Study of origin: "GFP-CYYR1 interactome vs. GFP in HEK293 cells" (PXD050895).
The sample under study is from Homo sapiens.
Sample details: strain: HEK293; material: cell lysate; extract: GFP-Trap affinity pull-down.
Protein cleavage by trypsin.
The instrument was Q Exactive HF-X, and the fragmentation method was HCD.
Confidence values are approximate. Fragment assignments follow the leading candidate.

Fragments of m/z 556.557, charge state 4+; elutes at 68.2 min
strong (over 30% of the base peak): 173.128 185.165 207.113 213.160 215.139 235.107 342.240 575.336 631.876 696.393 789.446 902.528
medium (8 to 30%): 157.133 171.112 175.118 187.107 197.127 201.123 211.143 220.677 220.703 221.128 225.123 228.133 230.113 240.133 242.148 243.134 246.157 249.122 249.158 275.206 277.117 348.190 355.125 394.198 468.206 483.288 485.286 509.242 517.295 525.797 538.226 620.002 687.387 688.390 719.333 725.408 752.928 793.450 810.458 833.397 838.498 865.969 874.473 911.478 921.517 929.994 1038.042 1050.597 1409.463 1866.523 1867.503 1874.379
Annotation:
275.206,y2+ +KK
197.127,y5+++ +SNL
793.450,y7+ +GF
1050.597,y9+ +EK
525.797,y9++
575.336,y10++ +V
631.876,y11++ +L
696.393,y12++ +E
752.928,y13++ +L
874.473,y15++ +EN
235.107,b2+ +AY
348.190,b3+ +I
719.333,b6+ +QEN
517.295,y9-NH3++
687.387,y12-H2O++
865.969,y15-NH3++
929.994,y16-NH3++
207.113,a2+
Proposed sequence: AYIQENLELVEKGFSNLKK
Confidence: very high, 99%
Mods: none; Elemental formula: C101H163N25O31; From protein: C-1-tetrahydrofolate synthase, cytoplasmic (MTHFD1, P11586); Protein's organism: Homo sapiens; Order taken from the database: A1-Y2, E5-N6, E11-K12, G13-F14, S15-L17